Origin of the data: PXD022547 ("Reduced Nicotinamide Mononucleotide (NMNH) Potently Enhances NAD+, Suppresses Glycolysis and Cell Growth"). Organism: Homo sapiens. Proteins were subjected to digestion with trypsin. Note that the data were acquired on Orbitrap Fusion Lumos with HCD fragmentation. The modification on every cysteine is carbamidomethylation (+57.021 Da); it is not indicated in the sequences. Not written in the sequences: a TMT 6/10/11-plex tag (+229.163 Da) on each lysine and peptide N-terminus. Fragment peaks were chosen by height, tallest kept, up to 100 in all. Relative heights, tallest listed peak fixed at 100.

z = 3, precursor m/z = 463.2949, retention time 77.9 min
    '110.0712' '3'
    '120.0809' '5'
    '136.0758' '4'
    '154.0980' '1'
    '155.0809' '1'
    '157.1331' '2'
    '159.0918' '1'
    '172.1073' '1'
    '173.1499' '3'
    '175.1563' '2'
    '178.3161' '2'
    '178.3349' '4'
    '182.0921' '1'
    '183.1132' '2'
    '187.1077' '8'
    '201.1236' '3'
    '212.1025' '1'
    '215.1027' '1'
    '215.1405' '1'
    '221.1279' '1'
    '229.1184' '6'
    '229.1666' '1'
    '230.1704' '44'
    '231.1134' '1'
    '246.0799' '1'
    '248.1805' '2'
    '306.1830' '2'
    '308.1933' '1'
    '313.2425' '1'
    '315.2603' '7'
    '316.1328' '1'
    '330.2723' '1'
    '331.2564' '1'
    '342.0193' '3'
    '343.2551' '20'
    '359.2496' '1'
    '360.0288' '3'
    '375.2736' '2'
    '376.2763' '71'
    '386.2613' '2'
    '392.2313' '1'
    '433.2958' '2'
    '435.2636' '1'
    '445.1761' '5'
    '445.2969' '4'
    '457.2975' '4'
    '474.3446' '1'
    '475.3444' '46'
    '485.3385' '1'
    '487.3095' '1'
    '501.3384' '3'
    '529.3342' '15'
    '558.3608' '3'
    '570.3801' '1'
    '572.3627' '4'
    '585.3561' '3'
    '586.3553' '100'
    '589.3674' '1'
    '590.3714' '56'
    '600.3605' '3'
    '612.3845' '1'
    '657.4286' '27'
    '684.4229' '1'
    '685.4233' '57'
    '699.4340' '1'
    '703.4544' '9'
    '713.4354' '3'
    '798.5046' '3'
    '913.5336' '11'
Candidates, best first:
1) LWGVIDVK (confident, 99%)
Modifications: only the fixed ones
Molecular formula: C61[13C]8H112N12[15N]2O15
Error: -0.9 ppm
Matched intensity: 84%
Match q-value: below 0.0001
From protein: Cysteine and histidine-rich domain-containing protein 1 (CHORDC1, Q9UHD1)
Organism: Homo sapiens
Observed mass: 1386.863 Da
Annotated peaks: 586.3553 -> b3, 376.2763 -> y1, 685.4233 -> b4, 590.3714 -> y3, 475.3444 -> y2, 230.1704 -> tag ion, 657.4286 -> a4, 343.2551 -> b1, 529.3342 -> b2, 913.5336 -> b6, 703.4544 -> y4, 187.1077 -> int. DV-CO, 315.2603 -> a1, 229.1184 -> int. ID, 572.3627 -> y3-H2O, 558.3608 -> a3, 201.1236 -> int. ID-CO, 501.3384 -> a2, 798.5046 -> b5, 159.0918 -> imm W, 215.1027 -> int. DV, 359.2496 -> y1-NH3